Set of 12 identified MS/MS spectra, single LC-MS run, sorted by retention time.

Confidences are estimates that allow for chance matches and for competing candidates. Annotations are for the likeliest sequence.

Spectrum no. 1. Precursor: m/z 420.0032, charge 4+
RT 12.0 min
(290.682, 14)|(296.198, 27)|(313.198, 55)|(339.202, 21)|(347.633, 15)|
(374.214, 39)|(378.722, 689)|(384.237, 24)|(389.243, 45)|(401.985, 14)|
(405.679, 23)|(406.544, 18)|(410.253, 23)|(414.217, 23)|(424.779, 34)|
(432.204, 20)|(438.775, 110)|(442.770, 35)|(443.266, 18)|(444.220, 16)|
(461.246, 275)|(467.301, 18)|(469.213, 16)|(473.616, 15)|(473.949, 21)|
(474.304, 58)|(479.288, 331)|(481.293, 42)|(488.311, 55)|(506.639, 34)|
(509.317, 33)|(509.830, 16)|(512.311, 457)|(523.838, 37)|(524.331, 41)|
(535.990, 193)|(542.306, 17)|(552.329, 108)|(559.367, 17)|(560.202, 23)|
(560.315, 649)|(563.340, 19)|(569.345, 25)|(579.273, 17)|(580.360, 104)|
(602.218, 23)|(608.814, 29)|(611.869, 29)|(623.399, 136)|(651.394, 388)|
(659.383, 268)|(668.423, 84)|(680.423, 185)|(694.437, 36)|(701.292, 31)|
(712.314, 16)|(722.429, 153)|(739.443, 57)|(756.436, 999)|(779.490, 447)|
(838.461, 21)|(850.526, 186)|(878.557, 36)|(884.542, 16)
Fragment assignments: y3 374.214 | y4 461.246 | y5 560.315 | y6 659.383 | y7 756.436 | y7^2 378.722 | y8^2 442.770 | y11^2 563.340 | y12^2 611.869 | y14^3 479.288 | y15^3 512.311 | y16^3 535.990 | b6 552.329 | b7 651.394 | b8 722.429 | y4-NH3 444.220 | y5-H2O 542.306 | a6 524.331 | a7 623.399 | a8 694.437 | int PVV 296.198 | int VGR 313.198 | int PVAA 339.202 | int AVGR 384.237 | int VGRP 410.253 | int PVAAK 467.301
Peptide matches: {"AAVGRPVAAKPVVSQAR": "99%"}
Modifications: none
Calculated monoisotopic mass: 1675.9846 Da
Backbone bonds with an ion: 13 of 16
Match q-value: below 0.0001
Species: Myxococcus xanthus
Observed mass: 1675.984 Da

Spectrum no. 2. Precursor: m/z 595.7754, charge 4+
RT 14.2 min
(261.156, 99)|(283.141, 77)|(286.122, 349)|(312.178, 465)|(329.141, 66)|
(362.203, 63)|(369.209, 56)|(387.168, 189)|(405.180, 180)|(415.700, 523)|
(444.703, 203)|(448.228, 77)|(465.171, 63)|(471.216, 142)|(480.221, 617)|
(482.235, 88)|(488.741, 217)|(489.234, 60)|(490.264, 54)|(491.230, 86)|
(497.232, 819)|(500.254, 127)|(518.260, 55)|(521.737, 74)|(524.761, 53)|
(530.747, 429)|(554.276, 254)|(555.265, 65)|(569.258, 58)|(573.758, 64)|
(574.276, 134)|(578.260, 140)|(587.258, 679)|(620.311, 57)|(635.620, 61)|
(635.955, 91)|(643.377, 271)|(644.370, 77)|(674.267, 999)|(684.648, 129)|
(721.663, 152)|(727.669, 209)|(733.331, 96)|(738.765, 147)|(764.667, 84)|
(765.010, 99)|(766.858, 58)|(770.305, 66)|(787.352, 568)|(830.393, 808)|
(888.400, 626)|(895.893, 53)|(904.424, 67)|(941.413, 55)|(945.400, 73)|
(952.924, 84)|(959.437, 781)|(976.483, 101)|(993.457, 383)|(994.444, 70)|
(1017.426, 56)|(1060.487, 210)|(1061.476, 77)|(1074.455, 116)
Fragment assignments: y2 261.156 | y6 643.377 | y8^2 448.228 | y10^2 554.276 | y17^2 952.924 | y17^3 635.620 | y18^3 684.648 | y19^3 727.669 | b3 329.141 | b9 1061.476 | b19^2 1060.487 | y9-NH3 993.457 | y9-NH3^2 497.232 | int QEF-H2O 387.168 | int QEF 405.180 | int DPDH 465.171 | y17^3 iso1 635.955
Peptide matches: {"AQEFNEEGRPDPDHDPTAINK": "90%"}
Modifications: none
Calculated monoisotopic mass: 2379.0727 Da
Backbone bonds with an ion: 8 of 20
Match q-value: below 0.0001
Species: Myxococcus xanthus
Observed mass: 2379.072 Da

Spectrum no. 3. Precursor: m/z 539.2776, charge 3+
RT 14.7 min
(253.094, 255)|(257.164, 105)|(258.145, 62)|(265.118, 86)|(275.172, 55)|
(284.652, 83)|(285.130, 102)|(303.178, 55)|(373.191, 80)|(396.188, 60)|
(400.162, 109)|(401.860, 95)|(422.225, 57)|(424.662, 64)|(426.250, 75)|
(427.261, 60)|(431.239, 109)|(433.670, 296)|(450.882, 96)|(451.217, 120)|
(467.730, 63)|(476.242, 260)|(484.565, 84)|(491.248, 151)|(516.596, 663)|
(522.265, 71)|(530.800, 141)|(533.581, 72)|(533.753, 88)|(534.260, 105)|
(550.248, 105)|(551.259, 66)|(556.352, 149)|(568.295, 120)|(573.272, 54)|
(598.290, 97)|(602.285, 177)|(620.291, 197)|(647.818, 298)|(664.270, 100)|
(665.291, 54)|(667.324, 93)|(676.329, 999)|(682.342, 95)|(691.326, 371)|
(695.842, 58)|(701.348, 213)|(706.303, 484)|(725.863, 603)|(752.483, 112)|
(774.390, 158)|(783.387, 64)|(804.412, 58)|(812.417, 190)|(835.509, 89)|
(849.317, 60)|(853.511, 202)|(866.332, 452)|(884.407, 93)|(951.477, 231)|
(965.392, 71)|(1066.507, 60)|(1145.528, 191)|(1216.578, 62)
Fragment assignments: y2 275.172 | y4 491.248 | y5 620.291 | y6 691.326 | y7 804.412 | y10 1145.528 | y10^2 573.272 | y11 1216.578 | y13^2 701.348 | b8 812.417 | y2-H2O 257.164 | y2-NH3 258.145 | y5-H2O 602.285
Peptide matches: {"TLGKAPDELAESEQK": "99%"}
Modifications: none
Calculated monoisotopic mass: 1614.8101 Da
Backbone bonds with an ion: 8 of 14
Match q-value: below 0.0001
Species: Myxococcus xanthus
Observed mass: 1614.811 Da

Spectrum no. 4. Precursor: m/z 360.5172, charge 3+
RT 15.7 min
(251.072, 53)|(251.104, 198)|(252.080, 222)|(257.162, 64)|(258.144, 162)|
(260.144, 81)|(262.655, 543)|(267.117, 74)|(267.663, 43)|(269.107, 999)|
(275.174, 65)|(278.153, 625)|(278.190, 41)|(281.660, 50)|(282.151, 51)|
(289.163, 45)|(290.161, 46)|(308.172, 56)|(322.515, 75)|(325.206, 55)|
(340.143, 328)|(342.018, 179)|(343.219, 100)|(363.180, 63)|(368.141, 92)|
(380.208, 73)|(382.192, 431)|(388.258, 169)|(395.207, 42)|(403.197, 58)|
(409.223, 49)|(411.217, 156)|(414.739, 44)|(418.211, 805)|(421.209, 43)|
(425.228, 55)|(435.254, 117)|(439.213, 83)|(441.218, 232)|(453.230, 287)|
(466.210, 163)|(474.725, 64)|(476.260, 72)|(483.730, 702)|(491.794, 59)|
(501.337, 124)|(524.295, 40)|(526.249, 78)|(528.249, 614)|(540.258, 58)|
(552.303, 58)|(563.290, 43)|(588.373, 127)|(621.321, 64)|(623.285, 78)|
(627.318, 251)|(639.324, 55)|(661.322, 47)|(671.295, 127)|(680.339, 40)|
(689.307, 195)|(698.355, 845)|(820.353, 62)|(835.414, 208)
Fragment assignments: y2 278.153 | y3 441.218 | y4 528.249 | y5 627.318 | y6 698.355 | y7 835.414 | y7^2 418.211 | y8^2 483.730 | b3 382.192 | b4 453.230 | b5 552.303 | b6 639.324 | y2-H2O 260.144 | y6-H2O 680.339 | y8-H2O^2 474.725 | b6-H2O 621.321 | int SY 251.104 | int AVS 258.144 | int MH 269.107 | int HAV 308.172 | int MHA 340.143 | int HAVS 395.207 | int AVSY 421.209 | int MHAV 439.213
Peptide matches: {"LMHAVSYMK": "99%"}
Modifications: none
Calculated monoisotopic mass: 1078.5304 Da
Backbone bonds with an ion: 7 of 8
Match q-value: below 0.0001
Species: Myxococcus xanthus
Observed mass: 1078.530 Da
Probable second peptide in the scan: KHNLSLLQK [z=3] - y2 275.174 | b3 380.208 | y3 388.258 | y4 501.337 | y5 588.373

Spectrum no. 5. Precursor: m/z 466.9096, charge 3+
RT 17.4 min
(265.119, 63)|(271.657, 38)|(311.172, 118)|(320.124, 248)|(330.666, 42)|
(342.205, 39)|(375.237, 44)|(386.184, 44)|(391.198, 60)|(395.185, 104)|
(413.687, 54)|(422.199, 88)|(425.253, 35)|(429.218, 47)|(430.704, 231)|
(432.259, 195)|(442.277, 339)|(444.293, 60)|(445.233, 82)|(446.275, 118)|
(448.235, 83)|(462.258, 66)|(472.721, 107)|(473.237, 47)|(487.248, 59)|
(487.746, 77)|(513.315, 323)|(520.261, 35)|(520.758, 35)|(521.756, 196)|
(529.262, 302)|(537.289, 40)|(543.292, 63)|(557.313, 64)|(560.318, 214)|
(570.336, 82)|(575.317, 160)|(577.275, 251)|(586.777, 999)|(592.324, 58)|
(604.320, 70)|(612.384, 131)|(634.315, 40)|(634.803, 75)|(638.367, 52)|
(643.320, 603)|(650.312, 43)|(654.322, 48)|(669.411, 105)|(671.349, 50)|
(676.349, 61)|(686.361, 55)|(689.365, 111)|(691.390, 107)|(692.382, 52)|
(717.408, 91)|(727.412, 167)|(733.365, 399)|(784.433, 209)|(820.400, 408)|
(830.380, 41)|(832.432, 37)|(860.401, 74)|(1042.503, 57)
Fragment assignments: y3 462.258 | y6^2 422.199 | y7^2 472.721 | y8^2 529.262 | y9^2 586.777 | y10^2 643.320 | y10^3 429.218 | b3 342.205 | y3-NH3 445.233 | y6-NH3^2 413.687 | y8-H2O^2 520.261 | y10-H2O^2 634.315 | y10-NH3^2 634.803
Peptide matches: {"ILDLTHEDMRR": "99%"}
Modifications: none
Calculated monoisotopic mass: 1397.7085 Da
Backbone bonds with an ion: 6 of 10
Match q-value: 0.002
Species: Myxococcus xanthus
Observed mass: 1397.707 Da
Probable second peptide in the scan: HLGHQSEALSIEQGSLR [z=4] - y3 375.237 | y4 432.259 | y5 560.318 | b8 860.401

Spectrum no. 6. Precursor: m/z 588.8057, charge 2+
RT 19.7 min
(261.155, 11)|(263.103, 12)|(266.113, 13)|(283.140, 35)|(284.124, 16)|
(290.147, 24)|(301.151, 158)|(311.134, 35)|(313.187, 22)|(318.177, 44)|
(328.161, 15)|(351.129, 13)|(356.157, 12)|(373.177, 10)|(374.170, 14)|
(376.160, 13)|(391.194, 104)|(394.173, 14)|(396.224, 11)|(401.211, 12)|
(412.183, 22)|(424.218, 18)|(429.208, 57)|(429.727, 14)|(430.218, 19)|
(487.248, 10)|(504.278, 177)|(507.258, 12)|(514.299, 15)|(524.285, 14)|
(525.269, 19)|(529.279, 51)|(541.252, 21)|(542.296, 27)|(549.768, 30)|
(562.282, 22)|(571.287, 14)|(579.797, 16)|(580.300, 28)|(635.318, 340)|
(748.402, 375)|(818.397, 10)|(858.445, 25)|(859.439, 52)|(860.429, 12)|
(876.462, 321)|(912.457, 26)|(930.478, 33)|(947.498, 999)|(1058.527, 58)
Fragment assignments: y2 290.147 | y3 391.194 | y4 504.278 | y5 635.318 | y6 748.402 | y7 876.462 | y8 947.498 | b3 301.151 | b4 429.208 | b5 542.296 | y3-NH3 374.170 | y4-NH3 487.248 | y7-H2O 858.445 | y7-NH3 859.439 | y7-H2O^2 429.727 | y7-NH3^2 430.218 | y8-NH3 930.478 | y9-NH3 1058.527 | y9-H2O^2 529.279 | b3-H2O 283.140 | b3-NH3 284.124 | b4-NH3 412.183 | b5-H2O 524.285 | b5-NH3 525.269 | a4 401.211 | a5 514.299 | precursor-H2O^2 579.797 | int AQL 313.187 | int QAQ 328.161
Peptide matches: {"TQAQLMLTDR": "99%"}
Modifications: none
Calculated monoisotopic mass: 1175.5969 Da
Backbone bonds with an ion: 7 of 9
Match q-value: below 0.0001
Species: Myxococcus xanthus
Observed mass: 1175.597 Da

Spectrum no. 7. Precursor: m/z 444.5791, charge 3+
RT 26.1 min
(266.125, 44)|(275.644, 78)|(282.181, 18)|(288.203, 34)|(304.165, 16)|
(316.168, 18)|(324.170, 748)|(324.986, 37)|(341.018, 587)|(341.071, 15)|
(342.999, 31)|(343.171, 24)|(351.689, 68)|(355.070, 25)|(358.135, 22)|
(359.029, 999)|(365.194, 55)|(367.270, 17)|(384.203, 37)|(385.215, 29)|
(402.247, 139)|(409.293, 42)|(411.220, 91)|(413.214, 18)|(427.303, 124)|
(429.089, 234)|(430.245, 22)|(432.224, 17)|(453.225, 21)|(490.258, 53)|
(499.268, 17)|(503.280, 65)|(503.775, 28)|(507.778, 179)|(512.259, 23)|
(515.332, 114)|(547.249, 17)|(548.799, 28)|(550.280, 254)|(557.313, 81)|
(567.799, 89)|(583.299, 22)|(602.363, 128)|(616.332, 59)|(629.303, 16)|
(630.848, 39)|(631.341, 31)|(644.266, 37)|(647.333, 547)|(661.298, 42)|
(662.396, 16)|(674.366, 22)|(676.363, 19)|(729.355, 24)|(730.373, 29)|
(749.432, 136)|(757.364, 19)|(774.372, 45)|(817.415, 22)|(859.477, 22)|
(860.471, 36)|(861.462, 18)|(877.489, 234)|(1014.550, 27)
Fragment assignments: y2 288.203 | y3 402.247 | y4 515.332 | y5 602.363 | y6 749.432 | y7 877.489 | y8 1014.550 | y8^2 507.778 | y9^2 557.313 | y10^2 630.848 | b5 583.299 | b6 730.373 | y3-NH3 385.215 | y7-H2O 859.477 | y7-NH3 860.471 | y7-H2O^2 430.245 | y8-NH3^2 499.268 | y9-NH3^2 548.799 | int VHQ 365.194 | int FVH 384.203 | int FVHQ 512.259
Peptide matches: {"AFVHQFSLNLR": "99%"}
Modifications: none
Calculated monoisotopic mass: 1330.7146 Da
Backbone bonds with an ion: 9 of 10
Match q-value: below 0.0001
Species: Myxococcus xanthus
Observed mass: 1330.715 Da

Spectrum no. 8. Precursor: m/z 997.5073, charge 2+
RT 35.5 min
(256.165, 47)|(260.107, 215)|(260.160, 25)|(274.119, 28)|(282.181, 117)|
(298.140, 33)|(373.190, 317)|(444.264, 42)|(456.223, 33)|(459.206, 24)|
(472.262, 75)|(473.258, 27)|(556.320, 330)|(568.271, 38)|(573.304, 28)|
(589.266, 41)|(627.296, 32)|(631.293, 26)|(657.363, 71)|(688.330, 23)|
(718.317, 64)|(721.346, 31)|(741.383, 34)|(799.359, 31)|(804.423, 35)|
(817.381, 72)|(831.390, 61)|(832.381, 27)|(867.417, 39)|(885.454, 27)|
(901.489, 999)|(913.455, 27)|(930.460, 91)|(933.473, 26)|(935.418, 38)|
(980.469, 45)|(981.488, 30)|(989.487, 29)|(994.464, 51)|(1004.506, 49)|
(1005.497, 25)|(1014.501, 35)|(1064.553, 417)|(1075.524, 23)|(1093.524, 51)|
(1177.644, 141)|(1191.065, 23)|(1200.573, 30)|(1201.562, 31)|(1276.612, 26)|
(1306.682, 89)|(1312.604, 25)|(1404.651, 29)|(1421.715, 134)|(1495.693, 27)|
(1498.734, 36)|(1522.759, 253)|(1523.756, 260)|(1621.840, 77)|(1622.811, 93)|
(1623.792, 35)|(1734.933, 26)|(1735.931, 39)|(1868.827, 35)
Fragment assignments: y6 556.320 | y7 657.363 | y8 804.423 | y9 901.489 | y10 1064.553 | y11 1177.644 | y12 1306.682 | y13 1421.715 | y14 1522.759 | y15 1621.840 | y16 1734.933 | b2 260.107 | b3 373.190 | b4 472.262 | b5 573.304 | b6 688.330 | b7 817.381 | b8 930.460 | b9 1093.524 | b7-H2O 799.359 | b9-H2O 1075.524 | a4 444.264 | int TDEL 459.206 | y14 iso1 1523.756 | y16 iso1 1735.931
Peptide matches: {"VC[+57.0215]LVTDELYPFTPGGIGR": "99%"}
Modifications: carbamidomethylation on C2
Calculated monoisotopic mass: 1992.9979 Da
Backbone bonds with an ion: 11 of 17
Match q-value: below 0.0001
Species: Myxococcus xanthus
Observed mass: 1993.000 Da

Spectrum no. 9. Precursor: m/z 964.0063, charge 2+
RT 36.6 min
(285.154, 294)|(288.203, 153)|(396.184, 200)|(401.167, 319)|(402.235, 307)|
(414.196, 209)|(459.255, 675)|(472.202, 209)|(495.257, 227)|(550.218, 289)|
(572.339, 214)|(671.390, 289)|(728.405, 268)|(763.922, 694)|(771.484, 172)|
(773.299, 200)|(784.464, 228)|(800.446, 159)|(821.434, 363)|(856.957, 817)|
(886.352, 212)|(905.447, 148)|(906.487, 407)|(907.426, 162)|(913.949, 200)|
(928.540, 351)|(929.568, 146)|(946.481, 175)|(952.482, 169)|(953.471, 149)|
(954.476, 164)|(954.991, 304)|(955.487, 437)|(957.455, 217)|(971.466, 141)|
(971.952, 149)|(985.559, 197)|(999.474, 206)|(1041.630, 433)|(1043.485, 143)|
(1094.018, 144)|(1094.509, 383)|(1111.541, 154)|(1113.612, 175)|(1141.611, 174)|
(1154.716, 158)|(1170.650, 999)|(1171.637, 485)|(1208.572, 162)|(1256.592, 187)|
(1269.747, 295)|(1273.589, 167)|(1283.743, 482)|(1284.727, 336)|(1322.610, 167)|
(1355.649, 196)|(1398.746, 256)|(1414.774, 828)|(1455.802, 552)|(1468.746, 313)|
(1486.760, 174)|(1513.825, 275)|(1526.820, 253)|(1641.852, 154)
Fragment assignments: y4 402.235 | y5 459.255 | y6 572.339 | y8 800.446 | y9 928.540 | y10 1041.630 | y11 1154.716 | y12 1269.747 | y14 1455.802 | y14^2 728.405 | y15 1526.820 | y15^2 763.922 | y16 1641.852 | y16^2 821.434 | y17^2 856.957 | y18^2 906.487 | b4 401.167 | b5 472.202 | b8 773.299 | b10 999.474 | b12 1256.592 | b13 1355.649 | b14 1468.746 | a10 971.466 | precursor-H2O^2 954.991 | precursor-NH3^2 955.487
Peptide matches: {"DVADAGEDIIKEVLGPSAK": "99%"}
Modifications: none
Calculated monoisotopic mass: 1925.9946 Da
Backbone bonds with an ion: 14 of 18
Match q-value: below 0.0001
Species: Myxococcus xanthus
Observed mass: 1925.998 Da
Probable second peptide in the scan: EVGQVMLGQVDGLALEIR [z=2] - y2 288.203 | b4 414.196 | y9 985.559 | y11 1170.650 | y13 1414.774

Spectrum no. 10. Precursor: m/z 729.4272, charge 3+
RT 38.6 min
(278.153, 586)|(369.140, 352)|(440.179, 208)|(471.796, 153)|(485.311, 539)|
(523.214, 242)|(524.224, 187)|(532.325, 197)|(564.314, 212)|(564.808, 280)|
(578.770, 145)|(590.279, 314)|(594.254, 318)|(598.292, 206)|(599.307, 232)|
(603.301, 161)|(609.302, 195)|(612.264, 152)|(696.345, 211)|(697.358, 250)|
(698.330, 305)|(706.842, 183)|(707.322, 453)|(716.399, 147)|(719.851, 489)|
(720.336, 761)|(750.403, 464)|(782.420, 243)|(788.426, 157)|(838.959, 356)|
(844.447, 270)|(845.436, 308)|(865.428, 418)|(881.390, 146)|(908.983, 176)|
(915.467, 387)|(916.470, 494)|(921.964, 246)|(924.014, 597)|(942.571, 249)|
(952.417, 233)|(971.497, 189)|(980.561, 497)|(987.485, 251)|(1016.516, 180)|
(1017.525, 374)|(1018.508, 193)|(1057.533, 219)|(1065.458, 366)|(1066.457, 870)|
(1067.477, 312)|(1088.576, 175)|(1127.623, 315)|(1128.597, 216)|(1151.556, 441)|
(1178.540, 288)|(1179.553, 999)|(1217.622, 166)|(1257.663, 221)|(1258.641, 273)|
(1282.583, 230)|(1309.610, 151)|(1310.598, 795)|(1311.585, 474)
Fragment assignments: y5 485.311 | y15^2 782.420 | y16^2 838.959 | y18^2 924.014 | y19^2 980.561
Peptide matches: {"ILIGLLC[+57.0215]NGHVLLEGVPGLAK": "90%"}
Modifications: carbamidomethylation on C7
Calculated monoisotopic mass: 2185.2657 Da
Backbone bonds with an ion: 5 of 20
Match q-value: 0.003
Species: Myxococcus xanthus
Observed mass: 2185.260 Da

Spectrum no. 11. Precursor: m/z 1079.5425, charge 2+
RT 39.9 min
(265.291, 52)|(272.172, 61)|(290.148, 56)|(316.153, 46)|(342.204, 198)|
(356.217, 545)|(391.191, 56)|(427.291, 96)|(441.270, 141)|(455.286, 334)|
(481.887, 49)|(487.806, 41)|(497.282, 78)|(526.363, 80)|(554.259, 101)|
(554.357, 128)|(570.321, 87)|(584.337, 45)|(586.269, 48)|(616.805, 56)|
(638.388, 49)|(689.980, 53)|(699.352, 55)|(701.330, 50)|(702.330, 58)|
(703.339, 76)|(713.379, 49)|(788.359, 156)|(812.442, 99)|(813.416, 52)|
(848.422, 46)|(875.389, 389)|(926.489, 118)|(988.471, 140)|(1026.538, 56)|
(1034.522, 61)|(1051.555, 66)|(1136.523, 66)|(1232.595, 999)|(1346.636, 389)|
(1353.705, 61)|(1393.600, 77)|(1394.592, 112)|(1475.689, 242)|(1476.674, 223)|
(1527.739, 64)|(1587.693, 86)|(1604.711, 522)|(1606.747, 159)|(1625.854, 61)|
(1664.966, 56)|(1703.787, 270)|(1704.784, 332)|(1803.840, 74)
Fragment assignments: y2 290.148 | y3 391.191 | y4 554.259 | y5 701.330 | y6 788.359 | y7 875.389 | y8 988.471 | y10 1232.595 | y10^2 616.805 | y11 1346.636 | y12 1475.689 | y13 1604.711 | y14 1703.787 | b3 356.217 | b4 455.286 | b5 554.357 | b7 812.442 | b8 926.489 | y13-NH3 1587.693 | b12-NH3 1353.705 | a4 427.291 | a5 526.363 | int LEV 342.204 | int LEVV 441.270 | y14 iso1 1704.784
Peptide matches: {"ILEVVEENPFLSSFYTDR": "99%"}
Modifications: none
Calculated monoisotopic mass: 2157.0630 Da
Backbone bonds with an ion: 13 of 17
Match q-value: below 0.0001
Species: Myxococcus xanthus
Observed mass: 2157.070 Da

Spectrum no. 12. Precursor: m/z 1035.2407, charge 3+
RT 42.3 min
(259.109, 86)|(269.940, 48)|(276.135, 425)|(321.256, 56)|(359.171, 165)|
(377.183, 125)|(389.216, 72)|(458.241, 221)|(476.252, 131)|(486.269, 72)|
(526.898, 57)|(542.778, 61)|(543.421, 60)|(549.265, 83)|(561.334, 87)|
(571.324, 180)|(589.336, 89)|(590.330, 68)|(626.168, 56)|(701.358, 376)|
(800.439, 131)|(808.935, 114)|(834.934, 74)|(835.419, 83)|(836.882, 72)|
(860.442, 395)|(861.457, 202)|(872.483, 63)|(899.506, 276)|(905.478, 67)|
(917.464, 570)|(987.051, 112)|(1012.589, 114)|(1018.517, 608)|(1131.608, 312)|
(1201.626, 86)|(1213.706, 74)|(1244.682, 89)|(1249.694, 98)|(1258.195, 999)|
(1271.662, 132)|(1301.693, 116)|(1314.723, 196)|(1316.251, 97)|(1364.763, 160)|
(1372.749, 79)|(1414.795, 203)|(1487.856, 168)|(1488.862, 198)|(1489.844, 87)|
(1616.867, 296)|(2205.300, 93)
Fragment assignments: y5 549.265 | y8 860.442 | y9 917.464 | y10 1018.517 | y11 1131.608 | y12 1244.682 | y13 1301.693 | y14 1372.749 | y16 1616.867 | y16^2 808.935 | y25^2 1258.195 | y26^2 1314.723 | y28^2 1414.795 | b2 276.135 | b3 377.183 | b4 476.252 | b5 589.336 | b14 1487.856 | b19^2 987.051 | y25-NH3^2 1249.694 | b2-NH3 259.109 | b3-H2O 359.171 | b4-H2O 458.241 | b5-H2O 571.324 | b11-NH3 1201.626 | int FAGL 389.216 | int PFAGL 486.269 | b14 iso1 1488.862
Peptide matches: {"FQTVIPQLGPHGLVPFAGLLTGPTLASSER": "90%"}
Modifications: none
Calculated monoisotopic mass: 3102.6866 Da
Backbone bonds with an ion: 13 of 29
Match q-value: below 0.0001
Species: Myxococcus xanthus
Observed mass: 3102.700 Da

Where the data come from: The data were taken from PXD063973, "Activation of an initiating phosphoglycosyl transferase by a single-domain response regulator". organism=Myxococcus xanthus DK 1622. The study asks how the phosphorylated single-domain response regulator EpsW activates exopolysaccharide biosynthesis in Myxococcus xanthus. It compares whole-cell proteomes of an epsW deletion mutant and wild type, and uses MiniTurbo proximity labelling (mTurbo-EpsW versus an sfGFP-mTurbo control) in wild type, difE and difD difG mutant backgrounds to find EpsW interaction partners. Conditions of this sample: strain: DK1622 background; material: cells. Protease: trypsin. Data were collected with HCD fragmentation on Orbitrap Exploris 480.